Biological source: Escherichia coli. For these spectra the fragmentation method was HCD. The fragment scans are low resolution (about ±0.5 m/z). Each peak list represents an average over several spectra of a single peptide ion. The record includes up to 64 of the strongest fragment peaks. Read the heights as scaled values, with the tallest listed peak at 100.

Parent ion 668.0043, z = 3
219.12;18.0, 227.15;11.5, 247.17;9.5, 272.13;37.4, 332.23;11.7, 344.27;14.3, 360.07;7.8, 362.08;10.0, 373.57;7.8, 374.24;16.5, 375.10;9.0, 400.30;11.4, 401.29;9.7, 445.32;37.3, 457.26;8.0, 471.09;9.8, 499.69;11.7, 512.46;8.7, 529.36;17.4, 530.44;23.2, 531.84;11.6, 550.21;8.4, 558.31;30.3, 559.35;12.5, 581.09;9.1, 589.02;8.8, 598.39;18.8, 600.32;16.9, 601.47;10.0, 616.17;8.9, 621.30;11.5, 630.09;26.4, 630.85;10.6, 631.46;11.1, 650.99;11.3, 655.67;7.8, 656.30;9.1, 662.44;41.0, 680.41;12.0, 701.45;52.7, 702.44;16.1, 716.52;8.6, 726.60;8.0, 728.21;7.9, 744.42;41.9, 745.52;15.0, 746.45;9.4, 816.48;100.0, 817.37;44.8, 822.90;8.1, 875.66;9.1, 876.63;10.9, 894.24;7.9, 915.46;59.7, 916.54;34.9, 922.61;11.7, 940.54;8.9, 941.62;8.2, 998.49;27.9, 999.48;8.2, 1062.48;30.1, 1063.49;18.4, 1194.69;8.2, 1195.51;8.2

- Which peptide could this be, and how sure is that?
  LLM(ox)AIGEPVM(ox)VDTAQEPR
Certainty: 0.99

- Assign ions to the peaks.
  y7 816.48 | y8 915.46 | y6 701.45 | y7 isotope 817.37 | b7 744.42 | y2 272.13 | b4 445.32 | y8 isotope 916.54 | b5 558.31 | y9 1062.48 | y11^2 630.09 | y9 isotope 1063.49 | y4 529.36 | y5 600.32 | b3 374.24 | y6 isotope 702.44 | b7 isotope 745.52 | b5 isotope 559.35 | y9^2 531.84 | b2 227.15 | b9^2 471.09 | b9 940.54 | b7-18 726.60 | b14-18^2 728.21

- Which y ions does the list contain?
  y2, y4, y5, y6, y7, y8, y9 and y11.

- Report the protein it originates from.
  Serine/threonine kinase YeaG (yeaG, P0ACY3), residues 42 to 59.

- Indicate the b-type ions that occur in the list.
  b2, b3, b4, b5, b7 and b9.